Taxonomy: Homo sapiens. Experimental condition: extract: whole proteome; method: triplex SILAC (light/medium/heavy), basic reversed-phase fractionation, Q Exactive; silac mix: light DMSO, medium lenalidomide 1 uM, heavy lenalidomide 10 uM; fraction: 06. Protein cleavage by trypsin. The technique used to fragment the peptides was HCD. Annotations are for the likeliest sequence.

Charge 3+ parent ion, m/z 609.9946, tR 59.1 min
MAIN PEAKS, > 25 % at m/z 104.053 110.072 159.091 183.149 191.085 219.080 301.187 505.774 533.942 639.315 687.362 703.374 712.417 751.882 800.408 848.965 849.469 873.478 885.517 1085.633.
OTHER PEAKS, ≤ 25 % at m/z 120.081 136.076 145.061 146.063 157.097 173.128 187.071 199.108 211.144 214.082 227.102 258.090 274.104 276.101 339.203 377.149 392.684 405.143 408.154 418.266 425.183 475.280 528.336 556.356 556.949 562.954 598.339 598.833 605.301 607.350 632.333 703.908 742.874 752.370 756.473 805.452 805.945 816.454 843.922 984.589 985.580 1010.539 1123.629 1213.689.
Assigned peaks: [(301.187, "y3 +PGK"), (556.356, "y5 +RV"), (756.473, "y7 +SI"), (885.517, "y8 +E"), (984.589, "y9 +V"), (1085.633, "y10 +T"), (1213.689, "y11 +Q"), (607.350, "y11²⁺"), (712.417, "y13²⁺ +PI"), (805.452, "y15²⁺ +GE"), (848.965, "y16²⁺ +S"), (219.080, "b2 +MS"), (276.101, "b3 +G"), (405.143, "b4 +E"), (598.339, "y11-H2O²⁺"), (598.833, "y11-NH3²⁺"), (703.908, "y13-NH3²⁺"), (258.090, "b3-H2O"), (191.085, "a2"), (377.149, "a4"), (274.104, "internal-SGE"), (339.203, "internal-PIQ"), (104.053, "immonium M"), (849.469, "y16²⁺ 13C")]
Peptide: MSGEPIQTVESIRVPGK
Est. probability: 99%
Modified residues: none | Formula: C78H134N22O26S | Theoretical neutral mass: 1826.9560 Da | Error: +3.2 ppm | Explained intensity: 42% | Bonds covered: 11 of 16 | Source protein: Regulation of nuclear pre-mRNA domain-containing protein 2 (RPRD2, Q5VT52) | Residues: 1098-1114 | Organism: Homo sapiens | Stretches of unproven order: P5-I6, S11-I12, R13-V14, P15-K17
Likely co-fragmented peptide: GSSPESYIHGIAESQLR [z=3] - b2 145.061, y5 632.333, y6 703.374, y7 816.454, y8 873.478, y9 1010.539, y10 1123.629